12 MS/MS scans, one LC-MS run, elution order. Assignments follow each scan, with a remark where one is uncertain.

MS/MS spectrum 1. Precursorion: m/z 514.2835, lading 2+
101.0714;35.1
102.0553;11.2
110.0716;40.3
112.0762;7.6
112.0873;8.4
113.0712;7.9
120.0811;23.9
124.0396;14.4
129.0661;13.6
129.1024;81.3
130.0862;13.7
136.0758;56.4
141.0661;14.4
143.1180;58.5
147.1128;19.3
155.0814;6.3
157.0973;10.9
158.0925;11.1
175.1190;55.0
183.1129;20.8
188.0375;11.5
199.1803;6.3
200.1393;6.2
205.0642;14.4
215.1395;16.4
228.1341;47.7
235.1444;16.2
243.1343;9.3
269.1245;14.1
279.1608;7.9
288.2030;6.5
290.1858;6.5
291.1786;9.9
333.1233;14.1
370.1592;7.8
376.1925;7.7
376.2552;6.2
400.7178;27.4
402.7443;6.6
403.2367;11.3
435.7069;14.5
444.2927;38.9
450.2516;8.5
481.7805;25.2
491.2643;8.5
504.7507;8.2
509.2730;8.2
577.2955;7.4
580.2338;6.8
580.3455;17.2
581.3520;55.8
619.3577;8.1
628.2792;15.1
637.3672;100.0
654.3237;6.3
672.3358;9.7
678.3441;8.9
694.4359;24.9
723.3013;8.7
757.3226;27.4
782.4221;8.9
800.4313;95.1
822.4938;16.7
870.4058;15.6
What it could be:
1. GAVYGGFK[+14.0157]SK [fairly confident]
Modified residues: methylation on K8
Calculated monoisotopic mass: 1026.5498 Da
Mass error: +2.5 ppm
Source protein: All-trans-retinol dehydrogenase [NAD(+)] ADH1B (ADH1B, P00325)
Species: Homo sapiens
Fragment annotation: y1 147.1128 | y3 376.2552 | y5 580.3455 | y6 637.3672 | y7 800.4313 | y7^2 400.7178 | y8^2 450.2516 | b2 129.0661 | b3 228.1341 | y1-H2O 129.1024 | y1-NH3 130.0862 | y6-H2O 619.3577 | y7-H2O 782.4221 | a2 101.0714 | a3 200.1393 | Imm-F 120.0811 | Imm-Y 136.0758

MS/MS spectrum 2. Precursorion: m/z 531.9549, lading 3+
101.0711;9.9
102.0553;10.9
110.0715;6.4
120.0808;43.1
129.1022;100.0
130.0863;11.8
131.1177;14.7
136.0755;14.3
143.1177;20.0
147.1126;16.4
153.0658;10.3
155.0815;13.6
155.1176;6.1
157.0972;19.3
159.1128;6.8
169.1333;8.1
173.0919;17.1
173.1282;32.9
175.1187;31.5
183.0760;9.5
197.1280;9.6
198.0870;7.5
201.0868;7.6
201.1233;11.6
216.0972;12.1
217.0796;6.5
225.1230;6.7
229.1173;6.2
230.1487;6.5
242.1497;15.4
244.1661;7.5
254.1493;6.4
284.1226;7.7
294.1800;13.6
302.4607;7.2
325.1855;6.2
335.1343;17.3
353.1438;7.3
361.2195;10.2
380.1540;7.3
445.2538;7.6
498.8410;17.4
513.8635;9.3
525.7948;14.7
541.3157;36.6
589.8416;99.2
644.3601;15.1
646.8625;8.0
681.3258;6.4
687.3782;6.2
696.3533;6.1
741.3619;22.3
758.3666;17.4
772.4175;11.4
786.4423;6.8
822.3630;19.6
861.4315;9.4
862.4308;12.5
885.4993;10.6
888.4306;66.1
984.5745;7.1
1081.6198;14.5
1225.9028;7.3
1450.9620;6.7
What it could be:
1. EATNPPVIQEEK[+14.0157]PK [leaning]
2. EATNPPVIQE[+14.0157]EKPK [doubtful]
3. EATNPPVIQEE[+14.0157]KPK [doubtful]
Too few site-determining ions to place the modification firmly.
Source protein: Protein disulfide-isomerase A3 (PDIA3, P30101)
Species: Homo sapiens
Fragment annotation, assuming the first: y1 147.1126 | y2 244.1661 | y5 644.3601 | y6 772.4175 | y7 885.4993 | y8 984.5745 | y9 1081.6198 | y9^2 541.3157 | y10^2 589.8416 | y11^2 646.8625 | b2 201.0868 | y1-H2O 129.1022 | y1-NH3 130.0863 | b2-H2O 183.0760 | b3-H2O 284.1226 | a1 102.0553 | a2 173.0919 | internal-PPV 294.1800 | internal-PVIQEE 696.3533 | Imm-Q 101.0711

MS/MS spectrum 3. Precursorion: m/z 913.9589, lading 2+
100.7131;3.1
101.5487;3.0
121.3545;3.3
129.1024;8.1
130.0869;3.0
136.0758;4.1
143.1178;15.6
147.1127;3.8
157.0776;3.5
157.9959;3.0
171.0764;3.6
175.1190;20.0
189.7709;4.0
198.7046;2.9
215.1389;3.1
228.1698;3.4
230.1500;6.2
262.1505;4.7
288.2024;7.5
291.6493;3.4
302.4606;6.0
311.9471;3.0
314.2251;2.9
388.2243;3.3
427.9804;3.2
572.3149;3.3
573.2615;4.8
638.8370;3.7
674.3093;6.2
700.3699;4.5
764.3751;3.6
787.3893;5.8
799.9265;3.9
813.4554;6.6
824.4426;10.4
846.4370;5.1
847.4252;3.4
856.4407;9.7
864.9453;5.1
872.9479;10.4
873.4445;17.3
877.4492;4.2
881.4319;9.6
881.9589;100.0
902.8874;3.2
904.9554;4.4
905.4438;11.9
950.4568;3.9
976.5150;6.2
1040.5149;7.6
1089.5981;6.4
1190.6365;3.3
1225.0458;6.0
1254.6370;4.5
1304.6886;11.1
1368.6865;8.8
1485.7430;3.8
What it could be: not identified

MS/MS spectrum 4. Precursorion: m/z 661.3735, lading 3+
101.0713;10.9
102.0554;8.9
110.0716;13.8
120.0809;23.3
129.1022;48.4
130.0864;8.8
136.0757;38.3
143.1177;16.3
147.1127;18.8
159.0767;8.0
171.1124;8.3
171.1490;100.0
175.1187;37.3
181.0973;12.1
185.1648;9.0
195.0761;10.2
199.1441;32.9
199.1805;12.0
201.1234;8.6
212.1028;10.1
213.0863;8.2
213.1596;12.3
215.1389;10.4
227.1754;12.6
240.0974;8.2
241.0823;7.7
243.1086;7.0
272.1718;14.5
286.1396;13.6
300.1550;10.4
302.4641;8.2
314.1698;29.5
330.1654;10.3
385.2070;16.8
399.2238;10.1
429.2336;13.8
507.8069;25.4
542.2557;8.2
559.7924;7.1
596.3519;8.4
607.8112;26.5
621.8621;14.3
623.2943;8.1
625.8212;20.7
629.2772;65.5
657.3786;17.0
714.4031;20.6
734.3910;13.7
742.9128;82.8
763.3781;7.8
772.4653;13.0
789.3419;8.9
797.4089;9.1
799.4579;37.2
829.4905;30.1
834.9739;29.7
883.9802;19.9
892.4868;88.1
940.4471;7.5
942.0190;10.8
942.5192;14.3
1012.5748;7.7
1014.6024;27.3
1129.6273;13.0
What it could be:
1. VVDALGNAIDGKGPIGSK[+14.0157]TR [leaning]
Fragment annotation: y1 175.1187 | y7 772.4653 | y8 829.4905 | y10 1014.6024 | y10^2 507.8069 | y11 1129.6273 | y12^2 621.8621 | y13^2 657.3786 | y14^2 714.4031 | y15^2 742.9128 | y16^2 799.4579 | y17^2 834.9739 | y18^2 892.4868 | y19^2 942.0190 | b2 199.1441 | b3 314.1698 | b4 385.2070 | y15-NH3^2 734.3910 | y18-NH3^2 883.9802 | a2 171.1490 | internal-LG-CO 143.1177 | internal-LG 171.1124 | internal-GNA 243.1086 | internal-VDA 286.1396 | internal-DAL 300.1550 | internal-VDAL 399.2238 | y19^2 M+1 942.5192

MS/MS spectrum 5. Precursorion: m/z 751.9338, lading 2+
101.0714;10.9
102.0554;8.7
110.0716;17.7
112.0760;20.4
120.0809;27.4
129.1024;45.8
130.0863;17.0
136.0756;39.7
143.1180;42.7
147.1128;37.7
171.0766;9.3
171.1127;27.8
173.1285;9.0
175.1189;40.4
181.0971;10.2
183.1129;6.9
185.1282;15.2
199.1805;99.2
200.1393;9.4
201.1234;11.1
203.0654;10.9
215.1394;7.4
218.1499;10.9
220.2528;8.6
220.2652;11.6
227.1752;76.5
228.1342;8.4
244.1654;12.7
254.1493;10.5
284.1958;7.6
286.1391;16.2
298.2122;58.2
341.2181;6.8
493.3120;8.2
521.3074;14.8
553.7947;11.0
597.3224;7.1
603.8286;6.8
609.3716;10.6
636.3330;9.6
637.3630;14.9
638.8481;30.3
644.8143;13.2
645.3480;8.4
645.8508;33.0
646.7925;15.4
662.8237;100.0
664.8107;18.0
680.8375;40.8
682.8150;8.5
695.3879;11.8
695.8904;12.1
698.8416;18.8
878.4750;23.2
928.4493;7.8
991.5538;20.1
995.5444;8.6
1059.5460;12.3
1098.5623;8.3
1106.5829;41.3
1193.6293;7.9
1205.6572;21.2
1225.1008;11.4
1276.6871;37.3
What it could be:
1. IIAVDINKDK[+27.9949]FAK [leaning]
Fragment annotation: y1 147.1128 | y2 218.1499 | y4 521.3074 | y5 636.3330 | y7 878.4750 | y8 991.5538 | y9 1106.5829 | y9^2 553.7947 | y10 1205.6572 | y11 1276.6871 | y11^2 638.8481 | y12^2 695.3879 | b2 227.1752 | b3 298.2122 | y1-H2O 129.1024 | y1-NH3 130.0863 | y2-H2O 200.1393 | y2-NH3 201.1234 | a2 199.1805 | internal-AV-CO 143.1180 | internal-AV 171.1127 | internal-IA 185.1282 | internal-IN 228.1342 | internal-IAV 284.1958 | internal-AVD 286.1391 | Imm-F 120.0809 | y12^2 M+1 695.8904

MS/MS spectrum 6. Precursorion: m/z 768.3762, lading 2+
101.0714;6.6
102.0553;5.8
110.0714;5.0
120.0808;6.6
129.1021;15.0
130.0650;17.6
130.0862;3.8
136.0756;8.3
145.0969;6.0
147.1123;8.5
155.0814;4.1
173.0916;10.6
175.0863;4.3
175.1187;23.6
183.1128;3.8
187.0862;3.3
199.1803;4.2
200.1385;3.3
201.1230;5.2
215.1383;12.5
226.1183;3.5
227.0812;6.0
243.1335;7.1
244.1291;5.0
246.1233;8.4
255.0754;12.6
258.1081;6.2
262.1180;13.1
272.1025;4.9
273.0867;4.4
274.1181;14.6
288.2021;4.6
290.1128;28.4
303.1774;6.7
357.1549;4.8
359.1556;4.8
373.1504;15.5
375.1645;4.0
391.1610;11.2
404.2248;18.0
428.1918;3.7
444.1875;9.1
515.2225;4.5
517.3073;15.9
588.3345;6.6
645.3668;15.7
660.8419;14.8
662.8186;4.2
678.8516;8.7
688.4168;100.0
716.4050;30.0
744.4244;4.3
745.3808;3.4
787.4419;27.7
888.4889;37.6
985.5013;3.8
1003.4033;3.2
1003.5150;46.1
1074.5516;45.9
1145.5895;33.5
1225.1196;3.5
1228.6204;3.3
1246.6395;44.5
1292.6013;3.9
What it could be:
1. SW[+15.9949]TAADTAAQITQR [leaning]
Fragment annotation: y1 175.1187 | y2 303.1774 | y3 404.2248 | y4 517.3073 | y5 645.3668 | y6 716.4050 | y7 787.4419 | y8 888.4889 | y9 1003.5150 | y10 1074.5516 | y11 1145.5895 | y12 1246.6395 | b2 290.1128 | b3 391.1610 | y9-H2O 985.5013 | y12-H2O 1228.6204 | b2-H2O 272.1025 | b3-H2O 373.1504 | b4-H2O 444.1875 | b5-H2O 515.2225 | a2 262.1180 | internal-TA-CO 145.0969 | internal-TA-H2O 155.0814 | internal-TA 173.0916 | internal-IT 215.1383 | internal-TAA-H2O 226.1183 | internal-TAA 244.1291 | internal-AAD 258.1081 | internal-W[+15.9949]TA-H2O 357.1549 | internal-TAAD 359.1556 | internal-W[+15.9949]TA 375.1645 | Imm-Q 101.0714

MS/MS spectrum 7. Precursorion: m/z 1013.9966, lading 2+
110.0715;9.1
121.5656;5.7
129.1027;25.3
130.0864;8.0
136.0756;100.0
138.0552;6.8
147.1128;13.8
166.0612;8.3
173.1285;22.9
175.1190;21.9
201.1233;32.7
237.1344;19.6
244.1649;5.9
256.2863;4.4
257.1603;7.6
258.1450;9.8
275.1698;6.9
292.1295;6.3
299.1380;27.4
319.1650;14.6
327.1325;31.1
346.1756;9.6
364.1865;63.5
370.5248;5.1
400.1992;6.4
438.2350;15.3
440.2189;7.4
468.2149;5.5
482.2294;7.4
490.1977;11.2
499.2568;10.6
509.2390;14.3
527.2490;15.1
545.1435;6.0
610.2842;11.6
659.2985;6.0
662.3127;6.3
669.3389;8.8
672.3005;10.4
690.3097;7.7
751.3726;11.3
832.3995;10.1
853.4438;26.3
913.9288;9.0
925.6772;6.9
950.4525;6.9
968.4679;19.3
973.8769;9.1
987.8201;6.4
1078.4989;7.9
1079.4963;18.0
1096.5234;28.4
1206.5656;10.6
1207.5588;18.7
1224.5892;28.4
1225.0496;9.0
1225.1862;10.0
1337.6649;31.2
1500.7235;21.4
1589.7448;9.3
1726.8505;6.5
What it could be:
1. SLYYYIQQDTK[+14.0157]GDYQK [fairly confident]
Modified residues: methylation on K11
Calculated monoisotopic mass: 2025.9684 Da
Mass error: +5.1 ppm
Fragment annotation: y1 147.1128 | y2 275.1698 | y3 438.2350 | y5 610.2842 | y7 853.4438 | y8 968.4679 | y9 1096.5234 | y10 1224.5892 | y11 1337.6649 | y11^2 669.3389 | y12 1500.7235 | y13^2 832.3995 | y14^2 913.9288 | b2 201.1233 | b3 364.1865 | b4 527.2490 | b5 690.3097 | b13 1589.7448 | y1-H2O 129.1027 | y1-NH3 130.0864 | y2-H2O 257.1603 | y2-NH3 258.1450 | y8-H2O 950.4525 | y9-NH3 1079.4963 | y10-H2O 1206.5656 | y10-NH3 1207.5588 | b3-H2O 346.1756 | b4-H2O 509.2390 | b5-H2O 672.3005 | a2 173.1285 | a4 499.2568 | a5 662.3127 | internal-TK[+14.0157] 244.1649 | internal-YQ 292.1295 | internal-YY-CO 299.1380 | internal-YY 327.1325 | internal-LYY 440.2189 | internal-YYY 490.1977 | Imm-Y 136.0756

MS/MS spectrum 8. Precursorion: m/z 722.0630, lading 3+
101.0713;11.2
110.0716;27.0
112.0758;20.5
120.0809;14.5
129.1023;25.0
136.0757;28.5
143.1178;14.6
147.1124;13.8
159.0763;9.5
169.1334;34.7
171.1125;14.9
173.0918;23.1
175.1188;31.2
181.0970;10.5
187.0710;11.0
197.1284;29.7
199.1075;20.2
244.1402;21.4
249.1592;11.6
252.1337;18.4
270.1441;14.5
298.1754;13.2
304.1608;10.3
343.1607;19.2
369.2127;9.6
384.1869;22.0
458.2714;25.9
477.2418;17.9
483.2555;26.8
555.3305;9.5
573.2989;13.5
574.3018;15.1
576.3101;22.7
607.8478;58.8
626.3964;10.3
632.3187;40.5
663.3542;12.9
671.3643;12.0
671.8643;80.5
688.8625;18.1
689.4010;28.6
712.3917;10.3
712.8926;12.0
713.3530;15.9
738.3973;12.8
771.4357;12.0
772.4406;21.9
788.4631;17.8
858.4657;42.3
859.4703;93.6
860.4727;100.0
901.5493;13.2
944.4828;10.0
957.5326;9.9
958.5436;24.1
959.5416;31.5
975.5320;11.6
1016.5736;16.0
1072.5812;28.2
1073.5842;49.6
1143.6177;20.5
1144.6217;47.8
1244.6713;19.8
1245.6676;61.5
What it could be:
1. DAK[+27.9949]LDKAQIHDLVLVGGSTR [tentative]
Fragment annotation: y1 175.1188 | y5 477.2418 | y6 576.3101 | y7 689.4010 | y8 788.4631 | y9 901.5493 | y10 1016.5736 | b2 187.0710 | b3 343.1607 | b11^2 632.3187 | b12^2 688.8625 | b13^2 738.3973 | y8-NH3 771.4357 | a2 159.0763 | Imm-Q 101.0713 | Imm-H 110.0716

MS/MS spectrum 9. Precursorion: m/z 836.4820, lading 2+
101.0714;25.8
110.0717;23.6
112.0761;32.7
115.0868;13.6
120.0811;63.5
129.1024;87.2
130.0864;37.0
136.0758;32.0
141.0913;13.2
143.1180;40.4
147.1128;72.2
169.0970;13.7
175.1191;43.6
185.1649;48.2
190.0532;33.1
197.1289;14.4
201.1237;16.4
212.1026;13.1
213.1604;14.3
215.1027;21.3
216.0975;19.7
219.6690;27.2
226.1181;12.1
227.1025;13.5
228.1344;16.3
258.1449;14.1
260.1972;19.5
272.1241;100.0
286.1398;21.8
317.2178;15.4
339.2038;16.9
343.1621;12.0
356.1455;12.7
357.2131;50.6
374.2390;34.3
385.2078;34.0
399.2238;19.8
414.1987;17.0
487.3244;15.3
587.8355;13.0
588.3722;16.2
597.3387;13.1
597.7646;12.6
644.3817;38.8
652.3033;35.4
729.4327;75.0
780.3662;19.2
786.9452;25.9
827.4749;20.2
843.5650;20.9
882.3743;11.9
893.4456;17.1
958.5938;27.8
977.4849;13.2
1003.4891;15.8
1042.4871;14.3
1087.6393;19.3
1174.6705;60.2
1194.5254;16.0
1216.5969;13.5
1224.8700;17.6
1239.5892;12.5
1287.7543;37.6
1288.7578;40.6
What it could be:
1. VDGILSEDK[+14.0157]LTIGGIK [fairly confident]
Modified residues: methylation on K9
Calculated monoisotopic mass: 1670.9455 Da
Mass error: +2.4 ppm
Source protein: Napsin-A (NAPSA, O96009)
Species: Homo sapiens
Fragment annotation: y1 147.1128 | y2 260.1972 | y3 317.2178 | y4 374.2390 | y5 487.3244 | y6 588.3722 | y8 843.5650 | y9 958.5938 | y10 1087.6393 | y11 1174.6705 | y11^2 587.8355 | y12 1287.7543 | y12^2 644.3817 | y14^2 729.4327 | y15^2 786.9452 | b2 215.1027 | b3 272.1241 | b4 385.2078 | y1-H2O 129.1024 | y1-NH3 130.0864 | y4-NH3 357.2131 | p-H2O^2 827.4749 | internal-LS 201.1237 | internal-IGG 228.1344 | internal-DK[+14.0157] 258.1449 | internal-DGI 286.1398 | internal-DGIL 399.2238 | y12 M+1 1288.7578

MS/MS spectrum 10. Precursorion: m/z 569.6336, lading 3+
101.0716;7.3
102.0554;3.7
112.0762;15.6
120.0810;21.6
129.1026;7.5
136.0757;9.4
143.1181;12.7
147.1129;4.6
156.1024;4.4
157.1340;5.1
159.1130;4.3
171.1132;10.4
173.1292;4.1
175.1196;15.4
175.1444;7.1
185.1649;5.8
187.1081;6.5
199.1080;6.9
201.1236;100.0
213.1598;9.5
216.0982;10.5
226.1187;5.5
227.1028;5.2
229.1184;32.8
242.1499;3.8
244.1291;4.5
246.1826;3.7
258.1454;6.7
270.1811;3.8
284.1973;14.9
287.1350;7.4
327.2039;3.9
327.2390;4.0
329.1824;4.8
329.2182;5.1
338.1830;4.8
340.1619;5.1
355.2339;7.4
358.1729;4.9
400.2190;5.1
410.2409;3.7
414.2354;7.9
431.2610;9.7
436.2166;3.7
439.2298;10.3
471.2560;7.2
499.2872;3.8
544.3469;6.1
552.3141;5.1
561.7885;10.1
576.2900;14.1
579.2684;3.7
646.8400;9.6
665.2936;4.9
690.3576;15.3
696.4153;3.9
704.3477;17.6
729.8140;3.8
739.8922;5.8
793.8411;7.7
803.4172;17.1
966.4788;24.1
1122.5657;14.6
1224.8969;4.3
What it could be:
1. DIVSGLK[+27.9949]YVQHTYR [fairly confident]
Modified residues: formylation on K7
Calculated monoisotopic mass: 1705.8788 Da
Mass error: +0.1 ppm
Source protein: Rho GDP-dissociation inhibitor 2 (ARHGDIB, P52566)
Species: Homo sapiens
Fragment annotation: y1 175.1196 | y2 338.1830 | y3 439.2298 | y4 576.2900 | y5 704.3477 | y6 803.4172 | y7 966.4788 | y8 1122.5657 | y8^2 561.7885 | y10^2 646.8400 | y11^2 690.3576 | y12^2 739.8922 | b2 229.1184 | a2 201.1236 | internal-GL-CO 143.1181 | internal-VS-CO 159.1130 | internal-GL 171.1132 | internal-IV-CO 185.1649 | internal-VS 187.1081 | internal-IV 213.1598 | internal-VSG-H2O 226.1187 | internal-VSG 244.1291 | internal-SGL 258.1454 | internal-LK[+27.9949] 270.1811 | internal-GLK[+27.9949] 327.2039 | internal-SGLK[+27.9949] 414.2354 | Imm-Q 101.0716 | Imm-Y 136.0757

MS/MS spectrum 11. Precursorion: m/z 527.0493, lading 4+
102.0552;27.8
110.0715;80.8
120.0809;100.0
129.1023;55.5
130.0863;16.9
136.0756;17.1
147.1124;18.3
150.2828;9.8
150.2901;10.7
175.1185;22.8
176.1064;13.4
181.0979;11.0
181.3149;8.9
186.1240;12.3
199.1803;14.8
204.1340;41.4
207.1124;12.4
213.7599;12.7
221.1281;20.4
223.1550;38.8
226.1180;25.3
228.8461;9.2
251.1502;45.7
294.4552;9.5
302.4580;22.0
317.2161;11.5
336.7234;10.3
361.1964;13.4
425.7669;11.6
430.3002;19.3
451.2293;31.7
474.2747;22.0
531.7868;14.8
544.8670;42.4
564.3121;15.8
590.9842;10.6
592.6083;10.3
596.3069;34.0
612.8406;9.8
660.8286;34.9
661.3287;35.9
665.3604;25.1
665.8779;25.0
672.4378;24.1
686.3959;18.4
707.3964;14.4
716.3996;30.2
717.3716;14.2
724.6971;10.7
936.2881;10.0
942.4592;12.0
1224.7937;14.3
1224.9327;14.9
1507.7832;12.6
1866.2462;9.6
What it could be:
1. HLQLAIRN[+0.9840]DEELNKLLGK [tentative]
2. HLQ[+0.9840]LAIRNDEELNKLLGK [doubtful]
Too few site-determining ions to place the modification firmly.
Fragment annotation, assuming the first: y1 147.1124 | y2 204.1340 | y3 317.2161 | y4 430.3002 | y6 672.4378 | y6^2 336.7234 | b2 251.1502 | b8^2 474.2747 | b9^2 531.7868 | b10^2 596.3069 | b11^2 660.8286 | b12^2 717.3716 | y1-H2O 129.1023 | y1-NH3 130.0863 | y2-H2O 186.1240 | b3-H2O 361.1964 | a2 223.1550 | Imm-E 102.0552 | Imm-H 110.0715 | b11^2 M+1 661.3287

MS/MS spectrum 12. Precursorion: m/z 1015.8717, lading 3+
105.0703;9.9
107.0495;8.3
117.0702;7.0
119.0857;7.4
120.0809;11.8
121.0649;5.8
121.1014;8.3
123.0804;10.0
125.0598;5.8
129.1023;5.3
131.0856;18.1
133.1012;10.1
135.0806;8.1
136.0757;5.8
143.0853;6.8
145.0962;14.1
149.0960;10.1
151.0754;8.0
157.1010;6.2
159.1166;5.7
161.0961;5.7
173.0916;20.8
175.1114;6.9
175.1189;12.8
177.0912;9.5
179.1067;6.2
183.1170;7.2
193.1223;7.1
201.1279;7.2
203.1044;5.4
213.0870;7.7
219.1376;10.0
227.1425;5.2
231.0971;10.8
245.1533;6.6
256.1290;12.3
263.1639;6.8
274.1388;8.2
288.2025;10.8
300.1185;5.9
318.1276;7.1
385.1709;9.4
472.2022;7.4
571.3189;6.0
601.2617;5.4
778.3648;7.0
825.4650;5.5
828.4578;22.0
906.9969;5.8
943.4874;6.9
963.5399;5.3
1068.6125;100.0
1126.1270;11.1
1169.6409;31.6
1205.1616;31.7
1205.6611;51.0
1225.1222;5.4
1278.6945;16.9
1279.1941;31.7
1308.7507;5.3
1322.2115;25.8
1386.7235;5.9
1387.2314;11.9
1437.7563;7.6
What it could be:
1. TATESFASDPILYRPVAVALDTK[+27.9949]GPEIR [leaning]
2. TATESFASDPILYRPVAVALDT[+27.9949]KGPEIR [doubtful]
Too few site-determining ions to place the modification firmly.
Source protein: Pyruvate kinase PKM (PKM, P14618)
Species: Homo sapiens
Fragment annotation, assuming the first: y1 175.1189 | y2 288.2025 | y5 571.3189 | y7 828.4578 | y8 943.4874 | y15^2 825.4650 | y16^2 906.9969 | y17^2 963.5399 | y19^2 1068.6125 | y20^2 1126.1270 | y21^2 1169.6409 | y22^2 1205.1616 | y23^2 1278.6945 | y24^2 1322.2115 | y25^2 1386.7235 | b2 173.0916 | b3 274.1388 | b3-H2O 256.1290 | b4-H2O 385.1709 | b5-H2O 472.2022 | a2 145.0962 | internal-TE-CO 203.1044 | internal-DP 213.0870 | internal-TE 231.0971 | internal-SDP 300.1185 | internal-TES 318.1276 | Imm-F 120.0809 | Imm-Y 136.0757 | y22^2 M+1 1205.6611 | y23^2 M+1 1279.1941 | y25^2 M+1 1387.2314

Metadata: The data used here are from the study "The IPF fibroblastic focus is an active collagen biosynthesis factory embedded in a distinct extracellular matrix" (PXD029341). Species of origin: Homo sapiens. Sample details: material: lung tissue, laser capture microdissected; clinical group: non-fibrotic control. The protease here was trypsin. Fragmentation was carried out by HCD, with Q Exactive HF as the instrument.